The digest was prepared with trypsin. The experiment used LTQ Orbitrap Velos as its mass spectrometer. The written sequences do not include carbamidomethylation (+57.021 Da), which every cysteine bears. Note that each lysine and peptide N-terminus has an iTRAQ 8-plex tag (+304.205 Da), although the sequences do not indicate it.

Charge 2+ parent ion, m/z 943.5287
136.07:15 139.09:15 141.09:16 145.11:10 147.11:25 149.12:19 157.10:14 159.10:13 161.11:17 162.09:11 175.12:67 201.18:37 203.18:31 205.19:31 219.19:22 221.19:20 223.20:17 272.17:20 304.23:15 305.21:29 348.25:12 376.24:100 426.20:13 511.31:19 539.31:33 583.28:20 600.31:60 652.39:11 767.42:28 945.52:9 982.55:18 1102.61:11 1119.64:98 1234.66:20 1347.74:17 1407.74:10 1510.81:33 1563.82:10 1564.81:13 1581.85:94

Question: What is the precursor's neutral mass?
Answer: A neutral mass of 1885.043 Da follows from (m/z − 1.00728) × 2.

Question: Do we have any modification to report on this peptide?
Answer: No, there is none to report.

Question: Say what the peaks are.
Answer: y1 +R 175.12; y5 600.31; y7 +SK 1119.64; y8 +D 1234.66; y9 +L 1347.74; y10 +Y 1510.81; b1 +A 376.24; b2 +Y 539.31; b3 +L 652.39; b4 +D 767.42; y5-NH3 583.28; y7-NH3 1102.61; a1 348.25; a2 511.31; PVND internal 426.20; immonium Y 136.07

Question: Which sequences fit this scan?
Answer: AYLDSKPVNDR
How sure: 0.99
Could also be: -